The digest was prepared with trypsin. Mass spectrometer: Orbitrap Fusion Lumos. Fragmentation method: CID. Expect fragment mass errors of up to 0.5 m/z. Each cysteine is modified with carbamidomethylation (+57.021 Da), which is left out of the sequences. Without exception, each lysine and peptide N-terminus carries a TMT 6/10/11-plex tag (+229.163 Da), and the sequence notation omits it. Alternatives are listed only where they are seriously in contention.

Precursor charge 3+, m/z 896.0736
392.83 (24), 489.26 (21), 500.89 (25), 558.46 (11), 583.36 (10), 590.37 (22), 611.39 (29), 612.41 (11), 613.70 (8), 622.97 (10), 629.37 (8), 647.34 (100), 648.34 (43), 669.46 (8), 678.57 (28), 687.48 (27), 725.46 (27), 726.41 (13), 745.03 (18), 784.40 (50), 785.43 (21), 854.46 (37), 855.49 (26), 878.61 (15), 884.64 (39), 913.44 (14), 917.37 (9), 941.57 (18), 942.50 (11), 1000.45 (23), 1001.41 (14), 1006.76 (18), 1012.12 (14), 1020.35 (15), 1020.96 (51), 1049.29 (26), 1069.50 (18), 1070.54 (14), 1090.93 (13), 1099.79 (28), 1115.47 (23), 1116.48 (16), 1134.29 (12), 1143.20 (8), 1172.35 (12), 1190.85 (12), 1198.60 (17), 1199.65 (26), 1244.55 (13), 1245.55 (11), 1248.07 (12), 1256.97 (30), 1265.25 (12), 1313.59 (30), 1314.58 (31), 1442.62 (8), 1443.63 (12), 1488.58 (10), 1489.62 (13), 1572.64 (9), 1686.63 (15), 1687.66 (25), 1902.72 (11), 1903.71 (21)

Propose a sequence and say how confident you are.
NGPLNESQEDEEDSEHGTSLNR
Reliability: high

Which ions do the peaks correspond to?
y4 = 489.26, y5 +T = 590.37, y6 +G = 647.34, y7 +H = 784.40, y7++ = 392.83, y8 +E = 913.44, y9 +S = 1000.45, y9++ = 500.89, y10 +D = 1115.47, y10++ = 558.46, y11 +E = 1244.55, y11++ = 622.97, y12++ +E = 687.48, y13 +D = 1488.58, y13++ = 745.03, y16++ +SQE = 917.37, y21++ = 1172.35, b4 = 611.39, b5 +N = 725.46, b6 +E = 854.46, b7 +S = 941.57, b8 +Q = 1069.50, b9 +E = 1198.60, b10 +D = 1313.59, b11 +E = 1442.62, b13 +ED = 1686.63, b15 +SE = 1902.72, b16++ +H = 1020.35, b17++ +G = 1049.29, b18++ +T = 1099.79, b19++ +S = 1143.20, b20++ +L = 1199.65, b21++ +N = 1256.97, y6-H2O = 629.37, y11-H2O++ = 613.70, b14-H2O++ = 878.61, a4 = 583.36, b18-NH3++ or b18-H2O++ = 1090.93, b4 iso1 = 612.41, y6 iso1 = 648.34, b5 iso1 = 726.41, y7 iso1 = 785.43, b6 iso1 = 855.49, b7 iso1 = 942.50, y9 iso1 = 1001.41, b8 iso1 = 1070.54, y10 iso1 = 1116.48, y11 iso1 = 1245.55

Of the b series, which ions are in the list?
b4, b5, b6, b7, b8, b9, b10, b11, b13, b15, b16, b17, b18, b19, b20 and b21.

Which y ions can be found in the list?
y4, y5, y6, y7, y8, y9, y10, y11, y12, y13, y16 and y21.

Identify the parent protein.
Serine/threonine-protein kinase TAO3 (TAOK3, Q9H2K8), residues 318 to 339.